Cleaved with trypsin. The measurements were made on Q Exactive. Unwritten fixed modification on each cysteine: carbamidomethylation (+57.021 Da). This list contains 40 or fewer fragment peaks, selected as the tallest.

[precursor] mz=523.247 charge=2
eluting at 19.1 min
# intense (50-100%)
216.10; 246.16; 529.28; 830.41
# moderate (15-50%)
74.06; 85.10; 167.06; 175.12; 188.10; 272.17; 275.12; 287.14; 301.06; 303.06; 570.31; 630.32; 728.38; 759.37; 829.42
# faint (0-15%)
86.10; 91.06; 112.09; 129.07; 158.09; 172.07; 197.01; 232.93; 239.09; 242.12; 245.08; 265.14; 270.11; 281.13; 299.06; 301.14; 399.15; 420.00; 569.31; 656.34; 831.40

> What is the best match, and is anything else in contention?
TNAETPADAR (prob. 99%)

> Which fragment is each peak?
a1 (74.06) | imm(R-NH3) (112.09) | y1-NH3 (158.09) | y1 (175.12) | a2 (188.10) | b2 (216.10) | y2 (246.16) | y5++ (265.14) | b3-NH3 (270.11) | b3 (287.14) | b4-NH3 (399.15) | y5 (529.28) | y6 (630.32) | y7 (759.37) | y8 (830.41)

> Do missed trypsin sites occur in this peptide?
No missed cleavages.